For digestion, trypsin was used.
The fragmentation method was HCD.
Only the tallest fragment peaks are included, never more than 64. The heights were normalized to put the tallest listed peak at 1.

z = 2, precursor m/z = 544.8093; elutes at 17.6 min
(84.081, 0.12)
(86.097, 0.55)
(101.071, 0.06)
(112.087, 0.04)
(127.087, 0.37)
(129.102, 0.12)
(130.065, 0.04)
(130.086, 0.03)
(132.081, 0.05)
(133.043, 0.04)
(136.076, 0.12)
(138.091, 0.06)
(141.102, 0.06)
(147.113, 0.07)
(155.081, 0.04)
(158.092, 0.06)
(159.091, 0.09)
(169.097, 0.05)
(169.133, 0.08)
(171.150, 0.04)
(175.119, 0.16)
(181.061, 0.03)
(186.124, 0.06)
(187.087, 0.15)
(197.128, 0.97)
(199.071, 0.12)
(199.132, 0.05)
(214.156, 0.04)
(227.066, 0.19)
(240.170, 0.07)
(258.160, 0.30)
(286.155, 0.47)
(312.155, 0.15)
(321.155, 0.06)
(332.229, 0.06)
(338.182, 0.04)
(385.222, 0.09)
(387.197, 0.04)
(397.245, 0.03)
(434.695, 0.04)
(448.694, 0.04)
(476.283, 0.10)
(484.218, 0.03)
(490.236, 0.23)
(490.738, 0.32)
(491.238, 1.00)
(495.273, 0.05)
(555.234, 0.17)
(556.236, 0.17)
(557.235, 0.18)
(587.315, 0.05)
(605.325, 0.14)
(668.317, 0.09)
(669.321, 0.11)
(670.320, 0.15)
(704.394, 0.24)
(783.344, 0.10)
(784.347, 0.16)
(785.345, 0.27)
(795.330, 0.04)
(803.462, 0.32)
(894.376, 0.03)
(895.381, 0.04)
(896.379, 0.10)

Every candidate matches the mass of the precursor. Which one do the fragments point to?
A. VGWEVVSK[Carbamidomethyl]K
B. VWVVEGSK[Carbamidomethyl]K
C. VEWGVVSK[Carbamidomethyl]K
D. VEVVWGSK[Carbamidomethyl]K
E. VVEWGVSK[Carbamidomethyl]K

Best fit: B

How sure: fairly high, 90%
Fragment assignments:
| m/z | ion |
|---|---|
| 84.081 | Imm-K-NH3 |
| 129.102 | y1-H2O |
| 130.086 | y1-NH3 |
| 147.113 | y1 |
| 159.091 | Imm-W |
| 258.160 | a2 |
| 286.155 | b2 |
| 332.229 | y2 |
| 385.222 | b3 |
| 476.283 | y4 |
| 495.273 | y8++ |
| 587.315 | y5-H2O |
| 605.325 | y5 |
| 704.394 | y6 |
| 803.462 | y7 |